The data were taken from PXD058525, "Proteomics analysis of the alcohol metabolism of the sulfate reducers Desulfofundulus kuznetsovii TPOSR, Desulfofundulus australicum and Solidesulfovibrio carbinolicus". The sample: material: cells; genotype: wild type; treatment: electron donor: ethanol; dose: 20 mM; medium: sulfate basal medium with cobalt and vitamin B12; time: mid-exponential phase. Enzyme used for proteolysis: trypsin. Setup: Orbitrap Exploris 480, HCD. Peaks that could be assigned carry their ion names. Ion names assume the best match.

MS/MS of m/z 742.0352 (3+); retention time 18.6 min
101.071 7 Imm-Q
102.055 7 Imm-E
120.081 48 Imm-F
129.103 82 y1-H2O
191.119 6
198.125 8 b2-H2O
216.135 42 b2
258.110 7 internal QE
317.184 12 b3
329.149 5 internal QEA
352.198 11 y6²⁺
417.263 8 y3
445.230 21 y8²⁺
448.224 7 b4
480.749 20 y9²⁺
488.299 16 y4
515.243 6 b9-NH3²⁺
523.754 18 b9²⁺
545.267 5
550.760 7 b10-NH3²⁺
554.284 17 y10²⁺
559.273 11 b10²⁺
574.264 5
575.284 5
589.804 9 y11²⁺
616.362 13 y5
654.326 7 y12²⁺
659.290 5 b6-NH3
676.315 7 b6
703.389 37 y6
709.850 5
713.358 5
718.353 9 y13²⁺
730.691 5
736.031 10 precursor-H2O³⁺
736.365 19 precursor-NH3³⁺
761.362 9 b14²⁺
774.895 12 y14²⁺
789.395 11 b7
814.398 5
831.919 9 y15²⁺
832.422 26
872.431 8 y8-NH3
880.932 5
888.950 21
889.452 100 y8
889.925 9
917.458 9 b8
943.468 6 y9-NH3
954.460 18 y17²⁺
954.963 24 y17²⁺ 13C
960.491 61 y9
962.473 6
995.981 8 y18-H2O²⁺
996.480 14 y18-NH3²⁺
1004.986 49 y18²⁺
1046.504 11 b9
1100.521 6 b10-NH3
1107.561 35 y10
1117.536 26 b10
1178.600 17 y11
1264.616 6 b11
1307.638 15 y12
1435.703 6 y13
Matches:
  SKTMNNLQEAFAGESQANRK	confident
Mods: none; Chemical formula: C91H150N30O33S; Monoisotopic mass: 2223.0702 Da; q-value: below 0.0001; From protein: Rubrerythrin (C3Y92_09105, A0A4P6HKD0); Residues: 2-21; Measured neutral mass: 2223.084 Da; Order taken from the database: S1-K2, G13-E14, N18-K20